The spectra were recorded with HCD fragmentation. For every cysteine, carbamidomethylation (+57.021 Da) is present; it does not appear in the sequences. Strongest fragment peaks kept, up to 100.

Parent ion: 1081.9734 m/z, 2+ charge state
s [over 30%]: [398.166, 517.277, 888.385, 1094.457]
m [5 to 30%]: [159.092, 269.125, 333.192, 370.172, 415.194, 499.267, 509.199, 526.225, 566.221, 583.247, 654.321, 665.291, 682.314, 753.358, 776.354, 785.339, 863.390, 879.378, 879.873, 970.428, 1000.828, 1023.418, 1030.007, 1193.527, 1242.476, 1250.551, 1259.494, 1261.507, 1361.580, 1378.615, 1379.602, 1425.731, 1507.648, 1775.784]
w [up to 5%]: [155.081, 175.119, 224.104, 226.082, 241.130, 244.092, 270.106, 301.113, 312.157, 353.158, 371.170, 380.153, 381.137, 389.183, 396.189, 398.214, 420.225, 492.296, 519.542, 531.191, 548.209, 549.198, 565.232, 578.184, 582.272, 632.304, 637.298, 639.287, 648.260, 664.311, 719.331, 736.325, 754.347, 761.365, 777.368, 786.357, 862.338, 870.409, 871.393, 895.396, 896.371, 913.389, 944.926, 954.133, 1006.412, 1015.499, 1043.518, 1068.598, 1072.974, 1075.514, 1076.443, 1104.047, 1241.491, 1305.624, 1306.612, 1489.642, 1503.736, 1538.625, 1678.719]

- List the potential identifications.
  (pyro)-QYLPGNEQGVACSGSDPSWK
How sure: 99%

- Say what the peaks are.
  333.19 [y2], 420.23 [y3], 517.28 [y4], 632.30 [y5], 719.33 [y6], 776.35 [y7], 863.39 [y8], 1023.42 [y9], 1094.46 [y10], 1193.53 [y11], 1250.55 [y12], 1378.62 [y13], 1507.65 [y14], 1678.72 [y16], 1775.78 [y17], 888.39 [y17²⁺], 944.93 [y18²⁺], 785.34 [b7], 970.43 [b9], 499.27 [y4-H2O], 1076.44 [y10-H2O], 1361.58 [y13-NH3], 1489.64 [y14-H2O], 879.38 [y17-H2O²⁺], 879.87 [y17-NH3²⁺], 370.17 [b3-H2O], 895.40 [b8-H2O], 896.37 [b8-NH3], 1072.97 [precursor-H2O²⁺], 155.08 [int(PG)], 226.08 [int(NE-H2O)], 244.09 [int(NE)], 269.13 [int(PGN)], 301.11 [int(GNE)], 353.16 [int(PSW-H2O)], 371.17 [int(PSW)], 398.17 [int(PGNE)], 526.23 [int(PGNEQ)], 583.25 [int(PGNEQG)], 159.09 [W immonium]

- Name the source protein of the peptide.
  Probable cytosolic iron-sulfur protein assembly protein CIAO1 (CIAO1, O76071), residues 223 to 242.

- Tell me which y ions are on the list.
  y2, y3, y4, y5, y6, y7, y8, y9, y10, y11, y12, y13, y14, y16, y17 and y18.

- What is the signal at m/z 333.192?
  Peak at m/z 333.192, assigned y2: the last 2 residues (WK), charge 1+.